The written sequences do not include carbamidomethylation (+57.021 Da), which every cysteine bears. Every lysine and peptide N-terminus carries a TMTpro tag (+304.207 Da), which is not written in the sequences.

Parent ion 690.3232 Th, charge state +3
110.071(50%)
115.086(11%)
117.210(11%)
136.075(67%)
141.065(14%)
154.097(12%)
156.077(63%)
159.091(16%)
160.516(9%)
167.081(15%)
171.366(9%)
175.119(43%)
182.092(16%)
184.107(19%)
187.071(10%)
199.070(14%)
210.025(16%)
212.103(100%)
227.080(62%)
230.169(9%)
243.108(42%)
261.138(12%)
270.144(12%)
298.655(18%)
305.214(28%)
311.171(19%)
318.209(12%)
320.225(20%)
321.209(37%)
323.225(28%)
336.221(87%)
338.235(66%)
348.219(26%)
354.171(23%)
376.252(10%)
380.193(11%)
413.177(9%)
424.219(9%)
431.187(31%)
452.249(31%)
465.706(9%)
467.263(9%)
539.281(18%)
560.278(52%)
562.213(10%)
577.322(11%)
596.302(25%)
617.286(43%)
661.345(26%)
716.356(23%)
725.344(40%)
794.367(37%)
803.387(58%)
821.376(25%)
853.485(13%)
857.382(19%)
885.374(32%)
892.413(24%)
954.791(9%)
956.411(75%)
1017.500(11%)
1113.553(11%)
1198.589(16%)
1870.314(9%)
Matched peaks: 956.41 b6 | 156.08 y1 | 803.39 y8 | 110.07 immonium H | 617.29 y6 | 243.11 y2 | 725.34 b4 | 885.37 b5 | 431.19 y4 | 452.25 b1 | 305.21 tag ion | 661.35 b4-CH4SO | 596.30 b3 | 821.38 b5-CH4SO | 892.41 b6-CH4SO | 716.36 y7 | 311.17 internal-PNV | 857.38 a5 | 539.28 b2 | 1113.55 y11 | 413.18 y4-H2O
What it could be: {"M(+15.99)SGECAPNVSVSVSTSH": "99%"}
Formula: C77[13C]7H138N22[15N]2O32S2 | Bonds covered: 12 of 16 | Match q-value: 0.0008 | Species: Homo sapiens | Precursor neutral mass: 2067.948 Da | Termini: one end was not made by the enzyme | Order not fixed by the main ion series: P7-V9, S12-V13, S14-T15

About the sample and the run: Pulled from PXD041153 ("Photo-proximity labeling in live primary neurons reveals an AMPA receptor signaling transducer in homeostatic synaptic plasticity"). Source species: Rattus norvegicus. Sample conditions: material: primary neurons. The digest was prepared with trypsin. Measurements were performed with Orbitrap Exploris 480 as the instrument. The peak lists were processed by MaxQuant, which moves fragments of known charge to their 1+ m/z.